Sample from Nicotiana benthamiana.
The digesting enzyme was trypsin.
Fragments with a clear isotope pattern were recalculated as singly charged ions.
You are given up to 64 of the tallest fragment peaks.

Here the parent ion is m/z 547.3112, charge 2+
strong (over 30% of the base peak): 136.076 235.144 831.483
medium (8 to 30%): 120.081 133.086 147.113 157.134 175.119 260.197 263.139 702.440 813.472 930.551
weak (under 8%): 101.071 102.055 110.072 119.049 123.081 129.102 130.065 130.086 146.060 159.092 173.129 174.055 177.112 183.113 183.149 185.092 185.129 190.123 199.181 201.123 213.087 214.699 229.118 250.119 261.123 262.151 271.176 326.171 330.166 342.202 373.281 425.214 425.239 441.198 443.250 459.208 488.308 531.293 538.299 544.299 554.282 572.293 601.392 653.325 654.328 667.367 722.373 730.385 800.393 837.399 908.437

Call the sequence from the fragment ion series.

The neutral mass of the precursor (m/z 547.3112, 2+) is 1092.608 Da.

y ions in order from the C-terminus, measured from water plus a proton (19.018):
y1 147.113: +128.095 = K
y2 260.197: +113.084 = L/I
y3 373.281: +113.084 = L/I
y4 488.308: +115.027 = D
y5 601.392: +113.084 = L/I
y6 702.440: +101.048 = T
y7 831.483: +129.043 = E
y8 930.551: +99.068 = V
Interval from the last y ion to the full peptide (MH+): 163.06 = Y

The matched peptide reads YVETLDLLK and has a calculated mass of 1092.607 Da. The ladders do not distinguish L from I.

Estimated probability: 99%
Peak annotations:
102.055,imm. E
129.102,y1-H2O
130.086,y1-NH3
136.076,imm. Y
147.113,y1
201.123,internal VE-CO
229.118,internal VE
235.144,a2
260.197,y2
263.139,b2
330.166,internal VET
342.202,internal LDL
373.281,y3
443.250,internal VETL
459.208,internal ETLD
488.308,y4
601.392,y5
702.440,y6
813.472,y7-H2O
831.483,y7
930.551,y8